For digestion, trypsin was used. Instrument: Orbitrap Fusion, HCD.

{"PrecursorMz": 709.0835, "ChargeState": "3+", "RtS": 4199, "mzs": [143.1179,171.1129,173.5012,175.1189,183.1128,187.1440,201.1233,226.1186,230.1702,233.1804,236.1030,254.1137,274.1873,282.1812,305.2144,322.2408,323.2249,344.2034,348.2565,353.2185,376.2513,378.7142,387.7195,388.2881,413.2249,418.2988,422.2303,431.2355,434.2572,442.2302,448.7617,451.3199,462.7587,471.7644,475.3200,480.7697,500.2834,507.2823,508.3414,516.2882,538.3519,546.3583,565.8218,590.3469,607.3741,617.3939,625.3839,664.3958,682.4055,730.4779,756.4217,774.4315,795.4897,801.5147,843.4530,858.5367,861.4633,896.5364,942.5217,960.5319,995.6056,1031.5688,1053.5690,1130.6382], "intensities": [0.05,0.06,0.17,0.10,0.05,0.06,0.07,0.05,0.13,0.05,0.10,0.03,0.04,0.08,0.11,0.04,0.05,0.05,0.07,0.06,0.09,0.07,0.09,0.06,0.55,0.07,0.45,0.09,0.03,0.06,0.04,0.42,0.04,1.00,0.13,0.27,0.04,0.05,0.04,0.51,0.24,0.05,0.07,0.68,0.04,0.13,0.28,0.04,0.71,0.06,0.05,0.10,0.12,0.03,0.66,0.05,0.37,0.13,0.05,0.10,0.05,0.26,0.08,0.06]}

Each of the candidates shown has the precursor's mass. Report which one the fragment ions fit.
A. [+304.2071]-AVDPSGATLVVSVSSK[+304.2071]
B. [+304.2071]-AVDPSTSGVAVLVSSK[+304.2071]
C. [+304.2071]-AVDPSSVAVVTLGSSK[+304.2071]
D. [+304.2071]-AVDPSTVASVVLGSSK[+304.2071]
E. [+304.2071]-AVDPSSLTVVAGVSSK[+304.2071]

Result: C, [+304.2071]-AVDPSSVAVVTLGSSK[+304.2071].

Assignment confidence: 99%
Peak identities: int VA-CO 143.1179, int VA 171.1129, int VT-H2O 183.1128, int VT 201.1233, tag ion 305.2144, a1 348.2565, b1 376.2513, int PSSVA 442.2302, y1 451.3199, b2 475.3200, y2 538.3519, b3 590.3469, y3-H2O 607.3741, y3 625.3839, y4-H2O 664.3958, y4 682.4055, b5-H2O 756.4217, b5 774.4315, y5 795.4897, b6-H2O 843.4530, b6 861.4633, y6 896.5364, b7-H2O 942.5217, b7 960.5319, y7 995.6056, b8 1031.5688, b9 1130.6382